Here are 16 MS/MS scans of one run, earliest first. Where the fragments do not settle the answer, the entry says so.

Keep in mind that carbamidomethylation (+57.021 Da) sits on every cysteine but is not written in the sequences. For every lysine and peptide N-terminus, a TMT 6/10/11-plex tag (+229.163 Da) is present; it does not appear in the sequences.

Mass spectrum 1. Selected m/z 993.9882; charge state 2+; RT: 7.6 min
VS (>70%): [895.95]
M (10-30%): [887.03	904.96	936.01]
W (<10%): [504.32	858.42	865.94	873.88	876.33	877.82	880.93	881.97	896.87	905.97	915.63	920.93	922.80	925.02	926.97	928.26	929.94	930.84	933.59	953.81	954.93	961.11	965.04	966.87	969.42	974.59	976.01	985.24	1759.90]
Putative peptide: AS[Phospho]TSKSESS[Phospho]QK
Reliability: outside chance
Lower-ranked matches: ASTS[Phospho]KSESS[Phospho]QK [outside chance]; AS[Phospho]TSKSES[Phospho]SQK [outside chance]; ASTS[Phospho]KSES[Phospho]SQK [outside chance]
Same sequence; the site is what is uncertain.
Precursor neutral mass: 1985.962 Da
Peak assignments (top candidate): 887.03 (y5) | 504.32 (y2) | 876.33 (y6-H3PO4) | 915.63 (b5-H3PO4)

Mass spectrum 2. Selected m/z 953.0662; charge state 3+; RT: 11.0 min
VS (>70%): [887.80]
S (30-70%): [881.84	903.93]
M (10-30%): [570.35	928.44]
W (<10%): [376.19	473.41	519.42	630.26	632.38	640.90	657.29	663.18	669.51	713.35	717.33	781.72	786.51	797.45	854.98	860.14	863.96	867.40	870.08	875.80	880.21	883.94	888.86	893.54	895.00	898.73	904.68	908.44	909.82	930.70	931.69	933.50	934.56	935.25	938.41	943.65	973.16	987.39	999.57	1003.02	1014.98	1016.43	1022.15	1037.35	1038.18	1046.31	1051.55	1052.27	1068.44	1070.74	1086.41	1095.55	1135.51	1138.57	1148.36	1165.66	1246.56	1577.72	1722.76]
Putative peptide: AEAESPGGAS[Phospho]ES[Phospho]DQDGGHESPPK
Reliability: secure
Modifications: phosphorylation on S10 and phosphorylation on S12
Elemental formula: C105[13C]8H177N29[15N]2O51P2
Precursor error: -4.4 ppm
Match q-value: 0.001
Taxon: Homo sapiens
Precursor neutral mass: 2856.177 Da
Peak assignments: 928.44 (b8) | 570.35 (y3) | 657.29 (y4) | 519.42 (y8++) | 717.33 (b5) | 376.19 (y1) | 630.26 (b4) | 1095.55 (b20-H3PO4++) | 1165.66 (y21-H3PO4++) | 640.90 (y10++) | 987.39 (b18-H3PO4++) | 1148.36 (b10-H2O) | 781.72 (y12++) | 999.57 (b9) | 1722.76 (b15-H3PO4) | 1068.44 (b10-H3PO4)

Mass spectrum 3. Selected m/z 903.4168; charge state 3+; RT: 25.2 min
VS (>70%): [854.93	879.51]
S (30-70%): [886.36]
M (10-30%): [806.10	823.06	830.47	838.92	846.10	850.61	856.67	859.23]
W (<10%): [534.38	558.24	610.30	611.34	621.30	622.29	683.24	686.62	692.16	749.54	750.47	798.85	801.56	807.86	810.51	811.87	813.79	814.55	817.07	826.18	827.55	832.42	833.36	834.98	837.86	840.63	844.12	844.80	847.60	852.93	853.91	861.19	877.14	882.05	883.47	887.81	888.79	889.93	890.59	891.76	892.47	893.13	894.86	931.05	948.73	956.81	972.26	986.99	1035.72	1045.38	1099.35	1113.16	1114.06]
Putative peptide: TEGTAHSSNTS[Phospho]DVDFTGASSAK
Reliability: uncertain
Lower-ranked matches: TEGTAHSSNT[Phospho]SDVDFTGASSAK [outside chance]; TEGTAHSS[Phospho]NTSDVDFTGASSAK [outside chance]; TEGTAHS[Phospho]SNTSDVDFTGASSAK [outside chance]
Same sequence; the site is what is uncertain.
Taxon: Homo sapiens
Precursor neutral mass: 2707.229 Da
Peak assignments (top candidate): 854.93 (y14++) | 850.61 (y7) | 846.10 (y14-H2O++) | 856.67 (b14++) | 806.10 (y14-H3PO4++) | 534.38 (y3)

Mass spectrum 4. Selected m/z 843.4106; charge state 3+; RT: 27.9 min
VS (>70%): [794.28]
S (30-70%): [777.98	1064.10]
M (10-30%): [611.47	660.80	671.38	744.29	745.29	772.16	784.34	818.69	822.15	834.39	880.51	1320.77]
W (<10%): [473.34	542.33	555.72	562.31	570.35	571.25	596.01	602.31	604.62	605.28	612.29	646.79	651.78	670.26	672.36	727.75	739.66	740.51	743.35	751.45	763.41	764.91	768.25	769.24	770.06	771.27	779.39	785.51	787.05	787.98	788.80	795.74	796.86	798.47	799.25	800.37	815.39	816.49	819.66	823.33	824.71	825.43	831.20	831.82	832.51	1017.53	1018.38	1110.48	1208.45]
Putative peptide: RSSQPS[Phospho]PTAVPASDS[Phospho]PPTK
Reliability: favoured
Lower-ranked matches: RSSQPSPT[Phospho]AVPASDS[Phospho]PPTK [outside chance]
Same sequence; the site is what is uncertain.
Taxon: Homo sapiens
Precursor neutral mass: 2527.210 Da
Peak assignments (top candidate): 880.51 (b15-H3PO4++) | 671.38 (y4) | 660.80 (b10++ or b11-H3PO4++) | 745.29 (b12++) | 1320.77 (b10) | 611.47 (b9++) | 602.31 (b9-H2O++) | 1208.45 (y9) | 604.62 (y9++) | 555.72 (y9-H3PO4++) | 1110.48 (y9-H3PO4) | 672.36 (y4 isotope) | 473.34 (b2) | 562.31 (b9-H3PO4++) | 542.33 (b3-H2O)

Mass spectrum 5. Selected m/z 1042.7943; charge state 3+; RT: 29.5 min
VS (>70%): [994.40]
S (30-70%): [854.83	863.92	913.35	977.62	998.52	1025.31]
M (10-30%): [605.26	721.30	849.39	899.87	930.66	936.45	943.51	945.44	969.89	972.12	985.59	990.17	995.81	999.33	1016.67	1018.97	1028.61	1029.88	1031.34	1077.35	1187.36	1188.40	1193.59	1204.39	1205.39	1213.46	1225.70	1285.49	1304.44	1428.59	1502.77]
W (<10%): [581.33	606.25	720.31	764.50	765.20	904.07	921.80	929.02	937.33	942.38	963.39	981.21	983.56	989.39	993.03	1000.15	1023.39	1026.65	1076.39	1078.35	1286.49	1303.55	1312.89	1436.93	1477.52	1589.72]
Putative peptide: YSTPTYTGGQSES[Phospho]HVQSASEDTVTER
Reliability: uncertain
Lower-ranked matches: YSTPTYTGGQSESHVQSAS[Phospho]EDTVTER [outside chance]; YSTPTYTGGQSESHVQS[Phospho]ASEDTVTER [outside chance]; YSTPTYTGGQS[Phospho]ESHVQSASEDTVTER [outside chance]
Same sequence; the site is what is uncertain.
Taxon: Homo sapiens
Precursor neutral mass: 3125.361 Da
Peak assignments (top candidate): 854.83 (b14-H3PO4++) | 985.59 (y17++) | 605.26 (y5) | 1204.39 (b20++ or y11-H2O) | 849.39 (y7) | 1285.49 (b10) | 936.45 (y8) | 606.25 (y5 isotope) | 1286.49 (b10 isotope) | 720.31 (y6) | 942.38 (b6) | 989.39 (y9-H2O) | 764.50 (y14-H3PO4++) | 581.33 (b3) | 1312.89 (b23-H3PO4++) | 904.07 (b15-H3PO4++) | 921.80 (y16++)

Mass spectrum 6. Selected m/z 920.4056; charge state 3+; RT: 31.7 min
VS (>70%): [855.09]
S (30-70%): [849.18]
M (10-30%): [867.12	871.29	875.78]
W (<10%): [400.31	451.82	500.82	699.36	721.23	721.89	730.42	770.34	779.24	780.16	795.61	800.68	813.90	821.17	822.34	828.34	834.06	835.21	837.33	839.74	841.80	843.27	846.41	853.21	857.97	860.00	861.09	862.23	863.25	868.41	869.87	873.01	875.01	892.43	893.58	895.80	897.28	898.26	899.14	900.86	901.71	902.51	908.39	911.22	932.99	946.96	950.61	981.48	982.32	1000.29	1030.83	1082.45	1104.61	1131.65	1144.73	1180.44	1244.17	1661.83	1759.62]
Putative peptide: AVPMAPAPAS[Phospho]PGSSNDSSARS[Phospho]QER
Reliability: outside chance
Lower-ranked matches: AVPMAPAPAS[Phospho]PGSSNDSS[Phospho]ARSQER [outside chance]; AVPMAPAPAS[Phospho]PGSSNDS[Phospho]SARSQER [outside chance]
Same sequence; the site is what is uncertain.
Taxon: Homo sapiens
Precursor neutral mass: 2758.195 Da
Peak assignments (top candidate): 849.18 (y16-H3PO4++) | 871.29 (b16-H2O++) | 730.42 (y14-H3PO4++) | 1104.61 (b10-H3PO4) | 779.24 (y14++) | 902.51 (y8-H3PO4) | 699.36 (b5) | 451.82 (y8-H3PO4++) | 500.82 (y8++) | 400.31 (b2) | 770.34 (y14-H2O++) | 1244.17 (b23-H3PO4++) | 1000.29 (y8) | 946.96 (y17++) | 1661.83 (b16-H3PO4)

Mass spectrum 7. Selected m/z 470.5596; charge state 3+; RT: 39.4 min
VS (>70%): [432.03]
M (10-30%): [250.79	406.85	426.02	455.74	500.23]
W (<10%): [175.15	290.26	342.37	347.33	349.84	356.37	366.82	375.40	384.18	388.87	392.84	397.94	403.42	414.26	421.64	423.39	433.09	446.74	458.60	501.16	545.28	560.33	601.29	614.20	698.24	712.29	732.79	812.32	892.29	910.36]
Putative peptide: PSMS[Phospho]PTPLDR
Reliability: probable
Modifications: phosphorylation on S4
Elemental formula: C54[13C]4H98N14[15N]O21PS
Precursor error: -3.9 ppm
Precursor neutral mass: 1408.657 Da
Peak assignments: 500.23 (y4) | 406.85 (b6-H3PO4++) | 250.79 (y4++) | 384.18 (y7-H3PO4++) | 356.37 (b5-H3PO4++) | 349.84 (y6++) | 446.74 (b6-H2O++) | 545.28 (b3) | 501.16 (y4 isotope) | 812.32 (b6-H3PO4) | 910.36 (b6) | 601.29 (y5) | 614.20 (b4-H3PO4) | 414.26 (b2) | 712.29 (b4)

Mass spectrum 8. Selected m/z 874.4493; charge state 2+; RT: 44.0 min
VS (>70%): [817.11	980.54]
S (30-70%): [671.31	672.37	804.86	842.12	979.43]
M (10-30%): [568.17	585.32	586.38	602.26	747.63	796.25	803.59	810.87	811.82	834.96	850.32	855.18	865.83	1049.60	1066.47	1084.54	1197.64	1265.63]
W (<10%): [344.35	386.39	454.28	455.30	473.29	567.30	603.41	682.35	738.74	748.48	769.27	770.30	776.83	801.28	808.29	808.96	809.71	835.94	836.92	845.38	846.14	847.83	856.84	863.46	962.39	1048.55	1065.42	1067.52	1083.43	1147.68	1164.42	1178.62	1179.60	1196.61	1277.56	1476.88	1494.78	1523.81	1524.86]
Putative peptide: RSESPPAELPS[Phospho]LR
Reliability: probable
Modifications: phosphorylation on S11
Elemental formula: C69[13C]4H124N20[15N]O26P
Precursor error: -1.6 ppm
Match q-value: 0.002
Taxon: Homo sapiens
Precursor neutral mass: 1746.884 Da
Peak assignments: 671.31 (b4-H2O) | 672.37 (b4-H2O isotope) | 585.32 (b3-NH3) | 1265.63 (a10) | 602.26 (b3) | 1066.47 (b8-NH3) | 586.38 (b3-NH3 isotope) | 1048.55 (y10-H3PO4) | 1083.43 (b8) | 567.30 (y5-H3PO4) | 738.74 (b12-H3PO4++) | 455.30 (y3 or b2-H2O) | 962.39 (y8) | 769.27 (b5-NH3) | 386.39 (b1) | 603.41 (b3 isotope) | 1178.62 (b9-H2O) | 473.29 (b2) | 1196.61 (b9) | 1067.52 (b8-NH3 isotope) | 454.28 (y4-H3PO4) | 1065.42 (b8-H2O)

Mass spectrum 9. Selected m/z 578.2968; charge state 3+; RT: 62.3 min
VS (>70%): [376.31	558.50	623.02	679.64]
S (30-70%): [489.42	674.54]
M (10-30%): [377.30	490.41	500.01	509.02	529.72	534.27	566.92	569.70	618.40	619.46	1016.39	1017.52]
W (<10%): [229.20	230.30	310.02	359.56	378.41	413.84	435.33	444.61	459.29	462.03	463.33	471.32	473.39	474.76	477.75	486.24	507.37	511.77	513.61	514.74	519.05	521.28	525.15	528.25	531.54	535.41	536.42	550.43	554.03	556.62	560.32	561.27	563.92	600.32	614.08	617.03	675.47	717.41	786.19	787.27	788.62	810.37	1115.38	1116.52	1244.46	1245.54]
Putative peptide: S[Phospho]PEYTEVELK
Reliability: favoured
Lower-ranked matches: SPEY[Phospho]TEVELK [outside chance]
Same sequence; the site is what is uncertain.
Taxon: Homo sapiens
Precursor neutral mass: 1731.869 Da
Peak assignments (top candidate): 623.02 (b8++) | 679.64 (b9++) | 376.31 (y1) | 558.50 (b7++) | 489.42 (y2) | 618.40 (y3) | 377.30 (y1 isotope) | 1016.39 (b6) | 500.01 (b6-H2O++) | 509.02 (b6++) | 490.41 (y2 isotope) | 619.46 (y3 isotope) | 786.19 (b4) | 525.15 (b3-H3PO4) | 600.32 (y3-H2O) | 717.41 (y4) | 1244.46 (b8) | 787.27 (b4 isotope) | 471.32 (y2-H2O) | 1115.38 (b7)

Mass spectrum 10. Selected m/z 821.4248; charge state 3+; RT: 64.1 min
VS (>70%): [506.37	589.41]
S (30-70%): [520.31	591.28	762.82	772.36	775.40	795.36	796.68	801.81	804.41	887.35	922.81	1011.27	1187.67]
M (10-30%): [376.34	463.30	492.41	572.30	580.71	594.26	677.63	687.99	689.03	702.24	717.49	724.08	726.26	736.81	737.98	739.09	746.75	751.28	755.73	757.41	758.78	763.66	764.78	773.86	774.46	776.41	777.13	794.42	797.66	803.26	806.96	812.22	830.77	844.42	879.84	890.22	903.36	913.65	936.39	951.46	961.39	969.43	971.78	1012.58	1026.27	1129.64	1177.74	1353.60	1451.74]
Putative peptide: DRAPQTLPS[Phospho]PEADALAGSK
Reliability: secure
Modifications: phosphorylation on S9
Elemental formula: C97[13C]8H175N26[15N]2O37P
Precursor error: -3.8 ppm
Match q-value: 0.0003
Taxon: Homo sapiens
Precursor neutral mass: 2461.253 Da
Peak assignments: 589.41 (b9-H3PO4++) | 506.37 (b7++) | 591.28 (y4) | 520.31 (y3) | 795.36 (b13-H3PO4++) | 775.40 (y6) | 887.35 (b15-H3PO4++) | 1187.67 (y10) | 922.81 (b16-H3PO4++) | 971.78 (b16++) | 1451.74 (y12) | 844.42 (b13++) | 726.26 (y12++) | 737.98 (b12-H3PO4++) | 936.39 (b15++) | 1353.60 (y12-H3PO4) | 961.39 (y8) | 376.34 (y1) | 951.46 (b17-H3PO4++) | 879.84 (b14++) | 776.41 (y6 isotope) | 702.24 (b11-H3PO4++) | 751.28 (b11++) | 572.30 (b3) | 890.22 (y7) | 594.26 (y10++) | 463.30 (y2) | 757.41 (y6-H2O)

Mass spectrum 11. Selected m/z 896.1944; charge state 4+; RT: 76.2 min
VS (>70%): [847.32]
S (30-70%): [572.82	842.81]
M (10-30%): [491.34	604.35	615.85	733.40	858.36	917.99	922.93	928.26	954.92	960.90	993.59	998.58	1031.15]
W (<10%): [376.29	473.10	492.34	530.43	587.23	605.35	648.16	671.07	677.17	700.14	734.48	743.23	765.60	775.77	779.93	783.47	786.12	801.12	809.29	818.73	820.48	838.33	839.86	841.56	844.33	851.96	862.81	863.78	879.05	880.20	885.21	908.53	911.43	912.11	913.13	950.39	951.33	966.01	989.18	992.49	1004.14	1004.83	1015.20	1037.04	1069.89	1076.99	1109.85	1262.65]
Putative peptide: KVEEDLKADEPSS[Phospho]EES[Phospho]DLEIDK
Reliability: uncertain
Lower-ranked matches: KVEEDLKADEPS[Phospho]SEES[Phospho]DLEIDK [outside chance]; KVEEDLKADEPS[Phospho]S[Phospho]EESDLEIDK [outside chance]
Same sequence; the site is what is uncertain.
Precursor neutral mass: 3580.748 Da
Peak assignments (top candidate): 572.82 (b9+++) | 858.36 (b9++) | 604.35 (y3) | 733.40 (y4) | 1031.15 (b20+++) | 491.34 (y2) | 917.99 (b18-H3PO4+++) | 530.43 (b5++) | 880.20 (y18+++ or b17-H3PO4+++) | 376.29 (y1) | 765.60 (b7++) | 605.35 (y3 isotope) | 820.48 (y12-H3PO4++) | 801.12 (b8++) | 1015.20 (b12++) | 734.48 (y4 isotope) | 492.34 (y2 isotope)

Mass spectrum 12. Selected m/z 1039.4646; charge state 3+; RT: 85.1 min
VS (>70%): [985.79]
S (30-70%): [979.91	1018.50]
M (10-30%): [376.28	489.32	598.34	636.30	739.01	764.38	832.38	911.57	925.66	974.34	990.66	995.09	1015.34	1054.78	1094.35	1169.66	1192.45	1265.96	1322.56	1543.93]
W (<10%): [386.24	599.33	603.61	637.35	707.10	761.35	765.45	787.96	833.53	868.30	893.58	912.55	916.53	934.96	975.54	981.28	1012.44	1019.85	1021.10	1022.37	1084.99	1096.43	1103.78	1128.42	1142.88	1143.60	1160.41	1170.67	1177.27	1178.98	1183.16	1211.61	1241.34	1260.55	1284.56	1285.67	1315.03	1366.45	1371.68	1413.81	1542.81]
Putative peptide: RPDYAPM[Oxidation]ES[Phospho]SDEEDEEFQFIK
Reliability: favoured
Lower-ranked matches: RPDYAPM[Oxidation]ESS[Phospho]DEEDEEFQFIK [outside chance]
Same sequence; the site is what is uncertain.
Taxon: Homo sapiens
Precursor neutral mass: 3115.372 Da
Peak assignments (top candidate): 925.66 (b14-H3PO4++) | 1192.45 (b18-H3PO4++) | 598.34 (b3) | 832.38 (b5) | 1169.66 (y7) | 636.30 (y3) | 911.57 (y5) | 739.01 (b11-H3PO4++) | 974.34 (b14++) | 1265.96 (b19-H3PO4++) | 376.28 (y1) | 1094.35 (y15++ or b16-H2O++) | 1322.56 (b20-H3PO4++) | 764.38 (y4) | 1054.78 (b16-H3PO4++) | 489.32 (y2) | 1128.42 (b17-H3PO4++) | 893.58 (y5-H2O) | 1542.81 (y10) | 787.96 (b11++) | 1170.67 (y7 isotope) | 637.35 (y3 isotope) | 761.35 (b4) | 833.53 (b5 isotope) | 1284.56 (y8) | 599.33 (b3 isotope) | 1178.98 (y17++) | 1021.10 (y14++) | 386.24 (b1) | 1142.88 (y16++) | 1413.81 (y9) | 765.45 (y4 isotope) | 1285.67 (y8 isotope)

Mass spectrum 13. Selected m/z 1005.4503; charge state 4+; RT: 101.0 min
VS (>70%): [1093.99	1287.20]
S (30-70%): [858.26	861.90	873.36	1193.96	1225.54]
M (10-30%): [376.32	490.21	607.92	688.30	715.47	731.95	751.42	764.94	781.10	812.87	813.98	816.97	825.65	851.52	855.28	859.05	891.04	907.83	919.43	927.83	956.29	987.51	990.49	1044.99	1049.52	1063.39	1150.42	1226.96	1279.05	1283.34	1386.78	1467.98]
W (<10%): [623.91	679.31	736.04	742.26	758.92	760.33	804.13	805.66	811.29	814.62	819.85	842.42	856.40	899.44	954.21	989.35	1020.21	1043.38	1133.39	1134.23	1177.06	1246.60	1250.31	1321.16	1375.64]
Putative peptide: QDLEGTPYLESGISLFSDDPES[Phospho]DPSEDRAPESAR
Reliability: favoured
Lower-ranked matches: QDLEGTPYLESGISLFSDDPESDPSEDRAPES[Phospho]AR [outside chance]; QDLEGTPYLESGISLFSDDPESDPS[Phospho]EDRAPESAR [outside chance]
Same sequence; the site is what is uncertain.
Taxon: Homo sapiens
Precursor neutral mass: 4017.772 Da
Peak assignments (top candidate): 1093.99 (y19++) | 873.36 (b6) | 1193.96 (y21++) | 861.90 (y15++) | 1150.42 (y20++ or y32-H3PO4+++) | 607.92 (y11++) | 1044.99 (y19-H3PO4++) | 1279.05 (y23++) | 715.47 (b4) | 1375.64 (b10) | 1246.60 (b9) | 1133.39 (b8)

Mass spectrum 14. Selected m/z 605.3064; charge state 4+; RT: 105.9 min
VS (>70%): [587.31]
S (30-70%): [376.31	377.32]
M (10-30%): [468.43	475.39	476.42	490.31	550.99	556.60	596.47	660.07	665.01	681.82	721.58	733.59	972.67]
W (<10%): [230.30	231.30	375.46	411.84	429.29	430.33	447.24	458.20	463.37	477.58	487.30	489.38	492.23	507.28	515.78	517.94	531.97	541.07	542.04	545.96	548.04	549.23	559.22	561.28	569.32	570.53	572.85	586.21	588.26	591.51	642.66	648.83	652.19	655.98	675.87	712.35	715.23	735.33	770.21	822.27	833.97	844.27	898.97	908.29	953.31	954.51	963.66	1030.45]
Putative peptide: SS[Phospho]PATSLFVELDEEEVK
Reliability: probable
Lower-ranked matches: S[Phospho]SPATSLFVELDEEEVK [outside chance]
Same sequence; the site is what is uncertain.
Modifications: phosphorylation on S2
Elemental formula: C98[13C]8H171N20[15N]2O39P
Precursor error: -2.3 ppm
Taxon: Homo sapiens
Precursor neutral mass: 2417.196 Da
Peak assignments (top candidate): 587.31 (y3-NH3) | 376.31 (y1) | 733.59 (y4 or y10++) | 550.99 (b8++) | 475.39 (y2) | 660.07 (y9++) | 721.58 (b11++) | 665.01 (b10++) | 972.67 (b15++) | 588.26 (y3-NH3 isotope) | 591.51 (b9-H2O++) | 735.33 (b5-H2O) | 652.19 (b4)

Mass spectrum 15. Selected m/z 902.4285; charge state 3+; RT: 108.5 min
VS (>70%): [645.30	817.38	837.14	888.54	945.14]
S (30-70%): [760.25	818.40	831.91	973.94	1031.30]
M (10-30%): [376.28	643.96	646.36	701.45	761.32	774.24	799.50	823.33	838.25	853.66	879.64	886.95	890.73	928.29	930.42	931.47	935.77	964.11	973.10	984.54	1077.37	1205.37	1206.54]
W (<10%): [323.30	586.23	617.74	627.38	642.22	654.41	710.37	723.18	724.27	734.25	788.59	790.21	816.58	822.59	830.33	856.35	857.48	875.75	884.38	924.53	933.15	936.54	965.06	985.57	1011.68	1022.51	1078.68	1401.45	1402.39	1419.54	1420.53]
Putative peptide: SS[Phospho]SS[Phospho]PELQTLQDILGDPGDK
Reliability: outside chance
Lower-ranked matches: SSS[Phospho]S[Phospho]PELQTLQDILGDPGDK [outside chance]; S[Phospho]SSS[Phospho]PELQTLQDILGDPGDK [outside chance]; SS[Phospho]S[Phospho]SPELQTLQDILGDPGDK [outside chance]
Same sequence; the site is what is uncertain.
Taxon: Homo sapiens
Precursor neutral mass: 2704.264 Da
Peak assignments (top candidate): 645.30 (y4) | 945.14 (b14++) | 817.38 (y6) | 888.54 (b13++) | 831.91 (b12++) | 818.40 (y6 isotope) | 760.25 (y5) | 1031.30 (b16++) | 973.94 (b15++) | 646.36 (y4 isotope) | 930.42 (y7) | 1205.37 (b8) | 1077.37 (b7) | 701.45 (b10-H2O++) | 774.24 (b11++) | 1206.54 (b8 isotope) | 643.96 (y10++) | 931.47 (y7 isotope) | 984.54 (y16++) | 761.32 (y5 isotope) | 935.77 (y15++ or b14-H2O++) | 376.28 (y1) | 710.37 (b10++) | 1419.54 (b10) | 627.38 (y4-H2O) | 1420.53 (b10 isotope) | 924.53 (b15-H3PO4++) | 323.30 (y4++) | 1401.45 (b10-H2O)

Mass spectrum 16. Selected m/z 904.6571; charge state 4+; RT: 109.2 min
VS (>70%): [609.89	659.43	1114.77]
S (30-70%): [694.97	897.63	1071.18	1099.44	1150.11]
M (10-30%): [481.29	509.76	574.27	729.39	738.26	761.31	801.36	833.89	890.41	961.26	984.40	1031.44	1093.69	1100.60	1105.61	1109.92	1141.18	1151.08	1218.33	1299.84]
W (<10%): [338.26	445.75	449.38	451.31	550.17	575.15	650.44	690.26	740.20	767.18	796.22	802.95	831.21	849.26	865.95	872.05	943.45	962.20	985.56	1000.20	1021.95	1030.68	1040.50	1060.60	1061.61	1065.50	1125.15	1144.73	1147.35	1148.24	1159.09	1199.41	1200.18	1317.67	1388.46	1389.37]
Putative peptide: EEMAAEAGEAVAS[Phospho]PMDDGFVSLDSPSYVLYR
Reliability: probable
Modifications: phosphorylation on S13
Elemental formula: C151[13C]4H237N35[15N]O57PS2
Precursor error: -1.2 ppm
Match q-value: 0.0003
Taxon: Homo sapiens
Precursor neutral mass: 3614.599 Da
Peak assignments: 1114.77 (y19++) | 659.43 (b11++) | 609.89 (b10++) | 694.97 (b12++) | 1150.11 (y20++) | 897.63 (y7) | 1099.44 (y9) | 984.40 (y8) | 574.27 (b9++) | 890.41 (b6) | 1100.60 (y9 isotope) | 1031.44 (y18++) | 481.29 (b7++) | 1109.92 (b20-H3PO4++ or b19++) | 509.76 (b8++) | 961.26 (b7) | 1105.61 (y19-H2O++) | 1299.84 (y23++ or y11) | 1218.33 (b10) | 761.31 (b5) | 690.26 (b4) | 1147.35 (b9) | 1317.67 (b11) | 1159.09 (b20++) | 650.44 (y11++) | 451.31 (y3) | 1199.41 (y21++) | 962.20 (b7 isotope) | 1060.60 (b19-H3PO4++) | 1148.24 (b9 isotope) | 1021.95 (y18-H2O++) | 1388.46 (b12) | 985.56 (y8 isotope) | 1065.50 (y19-H3PO4++) | 338.26 (y2) | 449.38 (y7++) | 943.45 (b7-H2O)

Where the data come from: Organism(s): Homo sapiens. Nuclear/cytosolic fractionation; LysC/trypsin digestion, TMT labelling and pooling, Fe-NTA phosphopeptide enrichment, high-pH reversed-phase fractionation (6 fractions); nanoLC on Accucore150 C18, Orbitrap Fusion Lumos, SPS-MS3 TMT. Experimental condition: strain: HEK293T; material: cells; extract: phosphopeptide enrichment (Fe-NTA); fraction: 4. enzyme=trypsin. Acquisition details: instrument Orbitrap Fusion Lumos, fragmentation CID. The fragment scans are low resolution (about ±0.5 m/z).